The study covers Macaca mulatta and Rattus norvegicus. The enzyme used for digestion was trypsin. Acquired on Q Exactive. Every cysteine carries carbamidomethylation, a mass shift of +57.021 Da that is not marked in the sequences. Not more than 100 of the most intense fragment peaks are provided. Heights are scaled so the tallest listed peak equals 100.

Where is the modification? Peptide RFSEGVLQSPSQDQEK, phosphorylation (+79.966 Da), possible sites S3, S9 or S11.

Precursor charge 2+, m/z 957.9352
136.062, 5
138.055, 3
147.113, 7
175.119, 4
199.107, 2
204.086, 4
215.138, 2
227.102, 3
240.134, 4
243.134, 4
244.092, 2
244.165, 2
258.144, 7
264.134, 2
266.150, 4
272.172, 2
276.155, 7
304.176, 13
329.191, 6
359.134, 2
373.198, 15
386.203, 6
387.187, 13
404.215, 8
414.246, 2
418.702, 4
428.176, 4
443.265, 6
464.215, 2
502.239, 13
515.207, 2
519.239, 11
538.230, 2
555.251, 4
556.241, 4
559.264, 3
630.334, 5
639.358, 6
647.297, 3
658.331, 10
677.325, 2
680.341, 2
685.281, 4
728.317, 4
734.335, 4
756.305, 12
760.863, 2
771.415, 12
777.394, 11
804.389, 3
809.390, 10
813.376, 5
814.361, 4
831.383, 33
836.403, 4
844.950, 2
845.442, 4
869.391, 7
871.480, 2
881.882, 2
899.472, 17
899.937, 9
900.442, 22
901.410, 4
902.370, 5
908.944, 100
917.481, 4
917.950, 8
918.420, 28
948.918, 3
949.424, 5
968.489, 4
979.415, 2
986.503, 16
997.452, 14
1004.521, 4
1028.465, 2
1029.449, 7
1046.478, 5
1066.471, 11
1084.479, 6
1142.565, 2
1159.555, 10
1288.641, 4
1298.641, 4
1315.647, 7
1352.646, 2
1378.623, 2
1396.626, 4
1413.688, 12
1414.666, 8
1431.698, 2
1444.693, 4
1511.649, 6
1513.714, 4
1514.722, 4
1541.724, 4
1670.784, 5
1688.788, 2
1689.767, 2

The modification lies on S3, hence RFS[Phospho]EGVLQSPSQDQEK. There is a fit between b6 at 756.305, y8 at 918.420 and b8 at 997.452 and S3, and none between b6 at 756.305, y8 at 918.420 and b8 at 997.452 and S9. Looking at y7 at 831.383, y8 at 918.420 and b8 at 997.452, the match is with S3, not with S11.

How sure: firm
What each peak is:
  147.113 y1
  244.092 QD internal
  258.144 y2-H2O
  276.155 y2
  304.176 b2
  373.198 b3-H3PO4
  386.203 y3-H2O
  387.187 y3-NH3
  404.215 y3
  428.176 PSQD internal
  502.239 b4-H3PO4
  519.239 y4
  559.264 b5-H3PO4
  647.297 y5
  658.331 y12(2+)
  685.281 PSQDQE internal
  734.335 y6
  756.305 b6
  771.415 b7-H3PO4
  813.376 y7-H2O
  814.361 y7-NH3
  831.383 y7
  869.391 b7
  899.472 b8-H3PO4
  908.944 precursor-H3PO4(2+)
  918.420 y8
  948.918 precursor-H2O(2+)
  949.424 precursor-NH3(2+)
  986.503 b9-H3PO4
  997.452 b8
  1028.465 y9-H2O
  1029.449 y9-NH3
  1046.478 y9
  1066.471 b9-H2O
  1084.479 b9
  1159.555 y10
  1298.641 b12-H3PO4
  1315.647 y12
  1378.623 b12-H2O
  1396.626 b12
  1413.688 b13-H3PO4
  1444.693 y13
  1511.649 b13
  1513.714 y14-H3PO4
  1514.722 y14-H3PO4 13C
  1541.724 b14-H3PO4
  1670.784 b15-H3PO4